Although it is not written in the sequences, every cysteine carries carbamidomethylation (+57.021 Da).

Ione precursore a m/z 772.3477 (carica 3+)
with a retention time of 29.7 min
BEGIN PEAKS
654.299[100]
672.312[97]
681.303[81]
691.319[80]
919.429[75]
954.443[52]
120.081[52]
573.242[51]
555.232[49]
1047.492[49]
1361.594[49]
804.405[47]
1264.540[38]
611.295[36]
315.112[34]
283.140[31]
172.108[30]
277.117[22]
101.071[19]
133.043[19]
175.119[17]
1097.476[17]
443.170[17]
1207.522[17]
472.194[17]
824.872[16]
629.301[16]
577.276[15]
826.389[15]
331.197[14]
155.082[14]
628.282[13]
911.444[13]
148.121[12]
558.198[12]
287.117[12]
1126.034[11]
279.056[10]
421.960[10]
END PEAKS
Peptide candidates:
#1 (carb)-SGFHTVPGQPGCQDINECLR - probable, 90%
PTMs: carbamylation on the N-terminus; Formula: C95H147N31O33S2; Calculated mass: 2314.0219 Da; Mass error: -0.3 ppm; Intensity explained: 82%; Backbone bonds with an ion: 13 of 19; Organism: Mus musculus; Order taken from the database: S1-H4, P7-G8, E17-L19
Matched peaks: y1 = 175.119, y4 = 577.276, y5 = 691.319, y6 = 804.405, y7 = 919.429, y8 = 1047.492, y9 = 1207.522, y10 = 1264.540, y11 = 1361.594, y11^2 = 681.303, b4 = 472.194, b5 = 573.242, b6 = 672.312, b8 = 826.389, b9 = 954.443, b5-18 = 555.232, b6-18 = 654.299, int PG = 155.082, int PGQ = 283.140, int PGC = 315.112, int QPGC = 443.170, int PGCQD = 558.198, imm Q = 101.071, imm F = 120.081, imm C(cam) = 133.043

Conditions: Sample species: Mus musculus. Recorded for this sample: strain: NIH3T3; material: cell lysate; extract: biotinylated 20(S)-hydroxycholesterol probe pulldown. Protease used: trypsin. The method of fragmentation was HCD.